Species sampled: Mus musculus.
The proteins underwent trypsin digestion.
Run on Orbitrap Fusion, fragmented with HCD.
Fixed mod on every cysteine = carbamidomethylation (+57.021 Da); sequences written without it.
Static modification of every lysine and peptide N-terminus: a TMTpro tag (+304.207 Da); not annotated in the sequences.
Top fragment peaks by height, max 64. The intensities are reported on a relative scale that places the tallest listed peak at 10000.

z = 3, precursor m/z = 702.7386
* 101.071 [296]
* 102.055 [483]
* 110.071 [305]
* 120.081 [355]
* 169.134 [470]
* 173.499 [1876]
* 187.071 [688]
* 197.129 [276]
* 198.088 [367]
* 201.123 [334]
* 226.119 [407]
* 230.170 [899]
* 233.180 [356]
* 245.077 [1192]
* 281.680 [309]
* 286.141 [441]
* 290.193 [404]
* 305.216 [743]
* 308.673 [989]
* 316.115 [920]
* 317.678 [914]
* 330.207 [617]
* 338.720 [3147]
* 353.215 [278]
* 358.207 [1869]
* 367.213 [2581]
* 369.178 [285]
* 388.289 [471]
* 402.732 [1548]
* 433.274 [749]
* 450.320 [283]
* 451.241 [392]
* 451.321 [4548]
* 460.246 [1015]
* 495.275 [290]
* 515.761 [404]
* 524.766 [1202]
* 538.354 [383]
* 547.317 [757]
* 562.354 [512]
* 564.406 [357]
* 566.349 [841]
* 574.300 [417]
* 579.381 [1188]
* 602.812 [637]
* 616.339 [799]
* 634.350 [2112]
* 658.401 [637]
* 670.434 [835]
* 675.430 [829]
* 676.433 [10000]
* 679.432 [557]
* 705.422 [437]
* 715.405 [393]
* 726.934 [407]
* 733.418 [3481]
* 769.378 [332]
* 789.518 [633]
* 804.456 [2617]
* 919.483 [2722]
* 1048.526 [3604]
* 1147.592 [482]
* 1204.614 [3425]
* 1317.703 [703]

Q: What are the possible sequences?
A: QNSVADEVGLLPQK 99%

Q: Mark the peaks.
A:
Imm-Q: 101.071
Imm-E: 102.055
internal AD: 187.071
internal PQ: 226.119
internal DE: 245.077
y2-NH3^2: 281.680
internal VAD: 286.141
y2^2: 290.193
whole tag: 305.216
internal ADE: 316.115
y3-NH3^2: 330.207
y3^2: 338.720
b1: 433.274
y1: 451.321
b2: 547.317
y2-NH3: 562.354
y2: 579.381
b3-H2O: 616.339
b3: 634.350
y3: 676.433
a4: 705.422
b4-H2O: 715.405
b4: 733.418
y4: 789.518
b5: 804.456
b6: 919.483
b7: 1048.526
b8: 1147.592
b9: 1204.614
b10: 1317.703

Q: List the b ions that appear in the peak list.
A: b1, b2, b3, b4, b5, b6, b7, b8, b9 and b10.

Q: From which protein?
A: SUN domain-containing protein 2 (Sun2, Q8BJS4), residues 446 to 459.

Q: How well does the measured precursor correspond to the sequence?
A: The calculated m/z comes out at 702.7399, for an error of -1.8 ppm.